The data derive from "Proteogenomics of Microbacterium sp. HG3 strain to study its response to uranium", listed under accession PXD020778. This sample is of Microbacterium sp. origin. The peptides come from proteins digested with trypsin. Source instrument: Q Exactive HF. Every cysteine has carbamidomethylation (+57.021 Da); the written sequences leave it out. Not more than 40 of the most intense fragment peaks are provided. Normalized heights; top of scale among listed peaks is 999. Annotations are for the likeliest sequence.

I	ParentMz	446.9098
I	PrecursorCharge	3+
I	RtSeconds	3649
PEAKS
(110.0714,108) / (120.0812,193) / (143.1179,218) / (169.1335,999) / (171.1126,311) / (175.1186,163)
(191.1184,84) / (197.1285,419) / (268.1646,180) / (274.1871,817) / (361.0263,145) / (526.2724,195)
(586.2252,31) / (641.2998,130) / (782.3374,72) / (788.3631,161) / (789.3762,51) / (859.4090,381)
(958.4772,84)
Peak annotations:
169.1335,internal PV-CO
274.1871,y2
197.1285,internal PV
859.4090,y7
171.1126,b2
143.1179,a2
526.2724,y4
120.0812,F immonium
268.1646,internal GLP
175.1186,y1
788.3631,y6
641.2998,y5
110.0714,H immonium
958.4772,y8
Possible peptides:
1) LGLPVAFDHDVR (99%)
Chemical formula: C61H95N17O17 | Calculated mass: 1337.7092 Da | Mass error: -1.2 ppm | Bonds covered: 8 of 11 | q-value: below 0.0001